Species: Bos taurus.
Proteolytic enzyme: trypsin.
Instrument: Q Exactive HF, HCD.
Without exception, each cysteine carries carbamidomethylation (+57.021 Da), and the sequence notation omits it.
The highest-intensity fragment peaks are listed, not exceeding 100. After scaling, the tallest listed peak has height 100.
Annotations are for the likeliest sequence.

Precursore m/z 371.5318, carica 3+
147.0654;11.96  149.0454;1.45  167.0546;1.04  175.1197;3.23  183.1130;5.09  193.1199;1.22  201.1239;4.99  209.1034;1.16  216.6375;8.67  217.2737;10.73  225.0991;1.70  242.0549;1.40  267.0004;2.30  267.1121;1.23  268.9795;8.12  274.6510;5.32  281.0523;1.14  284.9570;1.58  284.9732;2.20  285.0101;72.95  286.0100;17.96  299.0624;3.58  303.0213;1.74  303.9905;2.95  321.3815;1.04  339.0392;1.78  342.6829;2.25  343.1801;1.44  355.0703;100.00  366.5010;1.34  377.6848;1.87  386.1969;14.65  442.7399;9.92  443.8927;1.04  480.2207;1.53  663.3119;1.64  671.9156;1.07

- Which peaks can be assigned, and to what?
  y1 at 175.1197 | y3²⁺ at 216.6375 | y5²⁺ at 342.6829 | y6²⁺ at 386.1969 | y7²⁺ at 442.7399 | y6-NH3²⁺ at 377.6848 | b6-H2O at 663.3119 | a2 at 201.1239

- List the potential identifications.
  1) EVISHDTRR (firm)

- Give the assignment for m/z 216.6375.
  The peak at m/z 216.6375 is the ion y3²⁺, which here means the last 3 residues (TRR), charge 2+.

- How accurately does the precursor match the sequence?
  By calculation the m/z is 371.5317, which means an error of +0.1 ppm.